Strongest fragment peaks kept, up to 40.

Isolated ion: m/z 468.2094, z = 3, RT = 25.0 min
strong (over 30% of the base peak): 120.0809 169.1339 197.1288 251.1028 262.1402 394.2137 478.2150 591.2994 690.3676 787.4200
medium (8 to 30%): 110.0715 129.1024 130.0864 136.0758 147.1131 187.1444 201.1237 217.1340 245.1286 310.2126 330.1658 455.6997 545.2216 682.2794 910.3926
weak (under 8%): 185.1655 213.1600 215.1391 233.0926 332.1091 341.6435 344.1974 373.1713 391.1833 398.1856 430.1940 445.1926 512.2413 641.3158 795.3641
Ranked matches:
1. DYTLDIHDEN[-17.0265]GK | 70%
Observed mass: 1401.606 Da
Matched peaks: 110.0715 (immonium H); 129.1024 (y1-H2O); 130.0864 (y1-NH3); 136.0758 (immonium Y); 147.1131 (y1); 251.1028 (a2); 330.1658 (internal-TLD); 341.6435 (y6(2+)); 398.1856 (y7(2+)); 430.1940 (y4); 455.6997 (y8(2+)); 478.2150 (b8-H2O(2+)); 512.2413 (y9(2+)); 545.2216 (y5); 682.2794 (y6); 795.3641 (y7); 910.3926 (y8)

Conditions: Protease: trypsin. Tandem mass spectra were obtained by HCD.